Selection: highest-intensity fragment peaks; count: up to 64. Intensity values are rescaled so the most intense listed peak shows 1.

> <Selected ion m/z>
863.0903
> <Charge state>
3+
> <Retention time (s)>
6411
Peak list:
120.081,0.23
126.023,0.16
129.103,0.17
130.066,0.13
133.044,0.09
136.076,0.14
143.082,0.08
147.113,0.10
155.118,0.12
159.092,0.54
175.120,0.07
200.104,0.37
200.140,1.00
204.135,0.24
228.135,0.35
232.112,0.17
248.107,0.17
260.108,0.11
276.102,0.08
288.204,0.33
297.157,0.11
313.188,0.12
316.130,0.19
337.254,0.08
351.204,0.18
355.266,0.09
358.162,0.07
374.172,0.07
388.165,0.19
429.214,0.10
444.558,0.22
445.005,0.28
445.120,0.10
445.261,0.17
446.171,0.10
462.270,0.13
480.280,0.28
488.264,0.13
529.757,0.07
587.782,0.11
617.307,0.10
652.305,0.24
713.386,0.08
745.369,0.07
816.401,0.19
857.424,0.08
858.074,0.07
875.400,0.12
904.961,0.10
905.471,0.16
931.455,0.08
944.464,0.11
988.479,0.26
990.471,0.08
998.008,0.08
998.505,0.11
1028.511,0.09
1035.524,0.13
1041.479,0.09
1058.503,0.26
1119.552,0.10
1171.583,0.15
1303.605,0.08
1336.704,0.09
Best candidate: [+57.0215]-SMGGKEDLIWELLNQAQEHFGK 0.45; else SM[+57.0215]GGKEDLIWELLNQAQEHFGK 0.15; else SMGGK[+57.0215]EDLIWELLNQAQEHFGK 0.10
The fragments leave the site open.
Observed mass: 2586.249 Da
Ion assignments, assuming the first:
ion	m/z
imm F	120.081
y1-H2O	129.103
y1	147.113
imm W	159.092
y2	204.135
a2	248.107
b2	276.102
y3	351.204
EDL internal	358.162
IWE internal	429.214
y4	488.264
y9²⁺	529.757
b10²⁺	587.782
y5	617.307
b11²⁺	652.305
y6	745.369
y7	816.401
parent-NH3³⁺	857.424
b8	875.400
y8	944.464
b9	988.479
y17²⁺	1035.524
y9-NH3	1041.479
y9	1058.503
y10	1171.583
b11	1303.605

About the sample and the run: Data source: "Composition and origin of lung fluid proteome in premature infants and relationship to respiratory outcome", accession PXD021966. Sample source (organism): Homo sapiens. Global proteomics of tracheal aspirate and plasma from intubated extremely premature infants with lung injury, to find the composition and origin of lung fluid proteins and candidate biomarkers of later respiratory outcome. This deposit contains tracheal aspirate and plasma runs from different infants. Sample conditions: material: blood plasma; clinical group: intubated premature infant with lung injury. Protease for the digest: trypsin. The instrument in this experiment was Q Exactive; ions were fragmented by HCD.